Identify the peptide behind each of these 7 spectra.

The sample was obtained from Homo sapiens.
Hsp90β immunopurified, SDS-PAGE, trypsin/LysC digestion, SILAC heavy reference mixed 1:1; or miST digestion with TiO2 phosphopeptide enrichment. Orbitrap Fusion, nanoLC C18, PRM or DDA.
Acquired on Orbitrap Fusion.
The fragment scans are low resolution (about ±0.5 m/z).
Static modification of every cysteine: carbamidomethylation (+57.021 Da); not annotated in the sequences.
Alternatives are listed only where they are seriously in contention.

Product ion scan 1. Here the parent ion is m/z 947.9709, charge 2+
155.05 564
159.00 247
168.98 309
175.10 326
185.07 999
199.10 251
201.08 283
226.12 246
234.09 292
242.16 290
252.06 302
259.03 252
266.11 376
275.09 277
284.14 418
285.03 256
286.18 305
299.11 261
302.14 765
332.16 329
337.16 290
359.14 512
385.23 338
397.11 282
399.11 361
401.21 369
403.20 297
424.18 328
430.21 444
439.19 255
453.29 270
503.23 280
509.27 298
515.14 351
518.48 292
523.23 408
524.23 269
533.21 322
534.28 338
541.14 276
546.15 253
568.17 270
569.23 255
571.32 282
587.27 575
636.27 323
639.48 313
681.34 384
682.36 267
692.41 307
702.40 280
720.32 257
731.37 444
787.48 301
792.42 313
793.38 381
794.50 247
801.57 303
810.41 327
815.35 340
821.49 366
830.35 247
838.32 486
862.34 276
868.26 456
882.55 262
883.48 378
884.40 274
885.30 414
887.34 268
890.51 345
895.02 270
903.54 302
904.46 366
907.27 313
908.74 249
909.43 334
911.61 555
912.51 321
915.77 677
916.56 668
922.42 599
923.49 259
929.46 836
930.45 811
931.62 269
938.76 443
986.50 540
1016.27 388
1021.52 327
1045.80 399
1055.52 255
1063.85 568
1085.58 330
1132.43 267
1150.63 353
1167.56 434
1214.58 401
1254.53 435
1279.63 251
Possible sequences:
* GDK[+8.0142]DGSLEVTGQLGEVM[+15.9949]K[+8.0142]	0.99
Calculated mass: 1893.9325 Da | Protein's organism: Homo sapiens | Order not fixed by the main ion series: G1-D4, G5-S6, G11-L13, G14-E15, M17-K18
Identified fragments: 155.05 = y1 or b2-H2O | 284.14 = y2-H2O | 302.14 = y2 | 401.21 = y3 | 424.18 = b4 | 453.29 = a5 | 568.17 = b6 | 587.27 = y5 | 681.34 = b7 | 810.41 = b8 | 885.30 = y8 | 909.43 = b9 | 938.76 = p-H2O²⁺ | 986.50 = y9 | 1085.58 = y10 | 1214.58 = y11

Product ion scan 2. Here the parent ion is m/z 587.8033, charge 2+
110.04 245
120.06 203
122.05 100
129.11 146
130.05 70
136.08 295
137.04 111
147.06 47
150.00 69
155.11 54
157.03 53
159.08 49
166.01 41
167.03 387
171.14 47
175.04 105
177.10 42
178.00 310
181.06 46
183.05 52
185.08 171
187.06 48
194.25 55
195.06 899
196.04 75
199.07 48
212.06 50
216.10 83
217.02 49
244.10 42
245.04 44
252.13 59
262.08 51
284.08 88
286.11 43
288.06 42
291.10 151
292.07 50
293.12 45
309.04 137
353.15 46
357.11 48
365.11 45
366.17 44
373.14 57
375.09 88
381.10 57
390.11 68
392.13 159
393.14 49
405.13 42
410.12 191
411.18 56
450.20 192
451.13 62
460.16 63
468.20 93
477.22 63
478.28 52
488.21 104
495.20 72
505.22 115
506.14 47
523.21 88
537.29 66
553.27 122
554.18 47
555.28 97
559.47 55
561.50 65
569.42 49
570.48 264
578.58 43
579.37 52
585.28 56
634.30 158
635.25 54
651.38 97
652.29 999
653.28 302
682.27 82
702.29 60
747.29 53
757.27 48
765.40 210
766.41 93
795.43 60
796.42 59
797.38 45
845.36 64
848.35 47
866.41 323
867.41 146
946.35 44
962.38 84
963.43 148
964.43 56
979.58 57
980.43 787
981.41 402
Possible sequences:
* GHNTLPSPWR[+10.0083]	0.99
Calculated mass: 1173.5919 Da | Protein's organism: Homo sapiens | Order not fixed by the main ion series: G1-H2, P8-W9
Identified fragments: 110.04 = immonium H | 159.08 = immonium W | 167.03 = a2 | 177.10 = b2-H2O | 185.08 = y1 | 195.06 = b2 | 291.10 = b3-H2O | 309.04 = b3 | 353.15 = y2-H2O | 392.13 = b4-H2O | 410.12 = b4 | 411.18 = b4 13C | 450.20 = y3-H2O | 468.20 = y3 | 505.22 = b5-H2O | 523.21 = b5 | 537.29 = y4-H2O | 555.28 = y4 | 634.30 = y5-H2O | 652.29 = y5 | 653.28 = y5 13C | 765.40 = y6 | 766.41 = y6 13C | 866.41 = y7 | 867.41 = y7 13C | 963.43 = y8-NH3 | 964.43 = y8-NH3 13C | 980.43 = y8 | 981.41 = y8 13C

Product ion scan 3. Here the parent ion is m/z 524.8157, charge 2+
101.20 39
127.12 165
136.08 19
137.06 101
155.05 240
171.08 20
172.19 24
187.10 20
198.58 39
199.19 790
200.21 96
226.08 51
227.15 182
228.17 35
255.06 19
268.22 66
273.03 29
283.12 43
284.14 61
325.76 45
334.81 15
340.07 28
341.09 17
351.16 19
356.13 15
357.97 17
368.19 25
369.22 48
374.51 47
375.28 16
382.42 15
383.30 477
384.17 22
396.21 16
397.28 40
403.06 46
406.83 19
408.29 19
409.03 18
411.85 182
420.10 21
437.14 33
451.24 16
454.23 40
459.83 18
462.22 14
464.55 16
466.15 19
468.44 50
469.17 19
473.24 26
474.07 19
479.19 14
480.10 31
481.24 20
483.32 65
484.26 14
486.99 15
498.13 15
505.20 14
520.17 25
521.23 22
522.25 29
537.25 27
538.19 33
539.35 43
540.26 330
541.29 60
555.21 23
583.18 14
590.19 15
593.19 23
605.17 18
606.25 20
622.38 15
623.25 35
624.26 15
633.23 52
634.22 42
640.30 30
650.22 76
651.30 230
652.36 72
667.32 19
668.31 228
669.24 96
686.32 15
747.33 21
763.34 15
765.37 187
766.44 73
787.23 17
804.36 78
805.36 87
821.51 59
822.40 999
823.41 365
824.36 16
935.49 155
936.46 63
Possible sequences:
* ILGPQGNTIK[+8.0142]	0.99
Calculated mass: 1047.6168 Da | Protein's organism: Homo sapiens | Order not fixed by the main ion series: none
Identified fragments: 137.06 = y1-H2O | 155.05 = y1 | 199.19 = a2 | 227.15 = b2 | 268.22 = y2 | 284.14 = b3 | 369.22 = y3 | 383.30 = y7²⁺ | 411.85 = y8²⁺ | 483.32 = y4 | 484.26 = y4 13C | 522.25 = y5-H2O | 540.26 = y5 | 541.29 = y5 13C | 651.30 = y6-NH3 | 668.31 = y6 | 669.24 = y6 13C | 747.33 = y7-H2O | 765.37 = y7 | 766.44 = y7 13C | 804.36 = y8-H2O | 805.36 = y8-NH3 | 822.40 = y8 | 823.41 = y8 13C | 935.49 = y9 | 936.46 = y9 13C

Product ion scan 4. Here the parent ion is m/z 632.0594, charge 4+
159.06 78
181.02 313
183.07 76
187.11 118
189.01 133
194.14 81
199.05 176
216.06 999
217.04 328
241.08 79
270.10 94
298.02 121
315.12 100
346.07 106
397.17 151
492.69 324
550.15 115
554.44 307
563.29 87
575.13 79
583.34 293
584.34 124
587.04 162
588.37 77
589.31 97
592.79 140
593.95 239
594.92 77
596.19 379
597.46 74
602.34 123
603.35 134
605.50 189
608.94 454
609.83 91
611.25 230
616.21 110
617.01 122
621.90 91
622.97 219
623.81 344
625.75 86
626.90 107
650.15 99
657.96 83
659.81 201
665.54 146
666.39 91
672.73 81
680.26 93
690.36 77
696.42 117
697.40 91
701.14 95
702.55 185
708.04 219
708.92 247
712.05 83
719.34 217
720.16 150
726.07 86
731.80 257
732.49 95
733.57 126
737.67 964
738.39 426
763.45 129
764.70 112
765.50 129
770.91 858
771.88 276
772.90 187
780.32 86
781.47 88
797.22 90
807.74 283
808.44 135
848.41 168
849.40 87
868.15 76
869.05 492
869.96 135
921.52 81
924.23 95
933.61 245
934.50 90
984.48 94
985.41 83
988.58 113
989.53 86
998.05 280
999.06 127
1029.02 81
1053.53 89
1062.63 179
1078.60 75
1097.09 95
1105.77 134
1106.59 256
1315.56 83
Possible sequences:
* SQVSEEEGK[+8.0142]EVESDK[+8.0142]EK[+8.0142]GEGGQK[+8.0142]	0.99
Calculated mass: 2524.2082 Da | Protein's organism: Homo sapiens | Order not fixed by the main ion series: S1-Q2, G8-E10, S13-D14, G18-E19, G20-K23
Identified fragments: 199.05 = b2-NH3 or y4²⁺ | 216.06 = b2 | 315.12 = b3 | 397.17 = y4 | 492.69 = y9²⁺ | 583.34 = y6 | 584.34 = y6 13C | 593.95 = y11²⁺ | 708.04 = y13²⁺ | 719.34 = y7 | 737.67 = y20³⁺ | 770.91 = y21³⁺ | 848.41 = y8 | 849.40 = y8 13C | 869.05 = y16²⁺ | 933.61 = y17²⁺ | 984.48 = y9 | 998.05 = y18²⁺ | 1062.63 = y19²⁺ | 1315.56 = y12

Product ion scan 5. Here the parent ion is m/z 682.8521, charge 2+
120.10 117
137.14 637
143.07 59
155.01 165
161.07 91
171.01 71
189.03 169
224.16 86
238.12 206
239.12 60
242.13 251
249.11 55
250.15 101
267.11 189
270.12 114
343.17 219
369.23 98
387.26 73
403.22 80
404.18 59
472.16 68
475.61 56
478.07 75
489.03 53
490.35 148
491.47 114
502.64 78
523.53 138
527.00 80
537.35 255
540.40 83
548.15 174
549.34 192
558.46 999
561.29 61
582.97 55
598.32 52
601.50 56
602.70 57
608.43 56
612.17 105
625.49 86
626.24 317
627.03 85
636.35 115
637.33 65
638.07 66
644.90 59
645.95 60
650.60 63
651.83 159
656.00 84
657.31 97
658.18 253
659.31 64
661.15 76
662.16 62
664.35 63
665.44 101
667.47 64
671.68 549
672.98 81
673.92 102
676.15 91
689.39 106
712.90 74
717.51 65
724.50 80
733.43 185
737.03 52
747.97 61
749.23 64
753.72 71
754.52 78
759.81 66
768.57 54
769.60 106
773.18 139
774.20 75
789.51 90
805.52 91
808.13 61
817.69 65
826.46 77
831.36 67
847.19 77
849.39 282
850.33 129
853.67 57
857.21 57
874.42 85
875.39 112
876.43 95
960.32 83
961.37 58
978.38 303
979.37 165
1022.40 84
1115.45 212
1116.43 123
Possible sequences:
* LK[+8.0142]HECGAAFTSK[+8.0142]	0.99
Calculated mass: 1363.6889 Da | Order not fixed by the main ion series: none
Identified fragments: 120.10 = immonium F | 137.14 = y1-H2O | 155.01 = y1 | 224.16 = y2-H2O | 242.13 = y2 | 250.15 = b2 | 343.17 = y3 | 369.23 = b3-H2O | 387.26 = b3 | 472.16 = y4-H2O | 490.35 = y4 | 558.46 = y10²⁺ | 561.29 = y5 | 626.24 = y11²⁺ | 673.92 = p-H2O²⁺ | 676.15 = b5 | 689.39 = y7 | 733.43 = b6 | 831.36 = y8-H2O | 849.39 = y8 | 850.33 = y8 13C | 875.39 = b8 | 978.38 = y9 | 979.37 = y9 13C | 1022.40 = b9 | 1115.45 = y10 | 1116.43 = y10 13C

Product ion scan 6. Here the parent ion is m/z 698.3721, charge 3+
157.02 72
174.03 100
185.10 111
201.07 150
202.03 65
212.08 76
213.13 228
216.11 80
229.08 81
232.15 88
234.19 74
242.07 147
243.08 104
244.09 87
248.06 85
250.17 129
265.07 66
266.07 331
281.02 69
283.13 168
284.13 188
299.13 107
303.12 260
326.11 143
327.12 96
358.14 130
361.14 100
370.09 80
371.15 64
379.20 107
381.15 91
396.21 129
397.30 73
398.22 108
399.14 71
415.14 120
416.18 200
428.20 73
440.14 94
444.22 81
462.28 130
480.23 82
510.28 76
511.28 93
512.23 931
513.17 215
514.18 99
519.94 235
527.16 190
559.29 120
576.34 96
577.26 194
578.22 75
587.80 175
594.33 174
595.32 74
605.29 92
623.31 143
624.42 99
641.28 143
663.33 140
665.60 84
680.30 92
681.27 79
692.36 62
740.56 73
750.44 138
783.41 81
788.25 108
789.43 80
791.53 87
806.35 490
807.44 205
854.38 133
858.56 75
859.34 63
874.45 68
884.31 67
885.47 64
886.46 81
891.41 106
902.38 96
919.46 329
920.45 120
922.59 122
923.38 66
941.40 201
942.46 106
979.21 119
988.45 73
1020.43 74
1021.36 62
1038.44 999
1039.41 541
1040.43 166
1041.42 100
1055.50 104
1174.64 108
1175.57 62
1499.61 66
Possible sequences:
* K[+8.0142]LETNPDIK[+8.0142]PSNVEPMEK[+8.0142]	0.99
Calculated mass: 2092.0937 Da | Protein's organism: Homo sapiens | Order not fixed by the main ion series: P6-D7, N12-V13, E17-K18
Identified fragments: 232.15 = b2-H2O | 250.17 = b2 | 266.07 = y2-H2O | 284.13 = y2 | 379.20 = b3 | 415.14 = y3 | 462.28 = b4-H2O | 480.23 = b4 | 512.23 = y4 | 513.17 = y4 13C | 519.94 = y9²⁺ or b9-NH3²⁺ | 577.26 = b5-NH3 or b10²⁺ | 587.80 = y10²⁺ | 594.33 = b5 | 595.32 = b5 13C | 623.31 = y5-H2O | 641.28 = y5 | 663.33 = a6 | 692.36 = p-H2O³⁺ | 750.44 = y13²⁺ | 791.53 = b14²⁺ | 806.35 = b7 | 854.38 = y7 | 919.46 = b8 | 920.45 = b8 13C | 922.59 = y16²⁺ | 941.40 = y8 | 942.46 = y8 13C | 979.21 = y17²⁺ | 1020.43 = y9-H2O | 1038.44 = y9 | 1039.41 = y9 13C | 1055.50 = b9 | 1174.64 = y10 | 1175.57 = y10 13C | 1499.61 = y13

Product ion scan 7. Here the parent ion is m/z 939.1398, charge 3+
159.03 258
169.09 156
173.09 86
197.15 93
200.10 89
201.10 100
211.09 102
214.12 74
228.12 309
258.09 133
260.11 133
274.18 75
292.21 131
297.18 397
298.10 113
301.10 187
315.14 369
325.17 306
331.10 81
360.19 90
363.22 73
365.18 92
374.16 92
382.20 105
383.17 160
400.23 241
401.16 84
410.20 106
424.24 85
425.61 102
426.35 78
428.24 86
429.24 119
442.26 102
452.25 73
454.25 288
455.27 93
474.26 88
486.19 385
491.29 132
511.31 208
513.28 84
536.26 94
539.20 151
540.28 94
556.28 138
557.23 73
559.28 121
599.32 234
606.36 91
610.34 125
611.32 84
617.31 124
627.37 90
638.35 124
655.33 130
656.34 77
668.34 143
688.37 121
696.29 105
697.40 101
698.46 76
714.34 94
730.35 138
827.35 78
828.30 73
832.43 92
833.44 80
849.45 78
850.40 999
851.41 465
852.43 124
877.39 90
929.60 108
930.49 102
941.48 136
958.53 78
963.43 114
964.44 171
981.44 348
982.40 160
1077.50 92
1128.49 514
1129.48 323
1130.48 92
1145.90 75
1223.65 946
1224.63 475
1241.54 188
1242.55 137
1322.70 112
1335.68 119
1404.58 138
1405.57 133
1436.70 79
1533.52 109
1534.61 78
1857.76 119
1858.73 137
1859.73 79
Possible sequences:
* LNSIMQASLPVQEYLFMPFDQAHK[+8.0142]	0.99
Calculated mass: 2814.3964 Da | Protein's organism: Homo sapiens | Order not fixed by the main ion series: L1-N2, Q6-L9, P10-E13, P18-F19, H23-K24
Identified fragments: 200.10 = a2 | 211.09 = b2-NH3 | 228.12 = b2 | 274.18 = y2-H2O | 292.21 = y2 | 297.18 = b3-H2O | 315.14 = b3 | 363.22 = y3 | 400.23 = a4 | 410.20 = b4-H2O | 428.24 = b4 | 474.26 = y4-NH3 | 491.29 = y4 | 559.28 = b5 | 606.36 = y5 | 730.35 = a7 | 827.35 = b8-H2O | 832.43 = y7-H2O | 850.40 = y7 | 851.41 = y7 13C | 929.60 = y15²⁺ | 941.48 = b9-NH3 | 958.53 = b9 | 963.43 = y8-H2O | 964.44 = y8-NH3 | 981.44 = y8 | 982.40 = y8 13C | 1128.49 = y9 | 1129.48 = y9 13C | 1241.54 = y10 | 1242.55 = y10 13C | 1404.58 = y11 | 1405.57 = y11 13C | 1857.76 = y15 | 1858.73 = y15 13C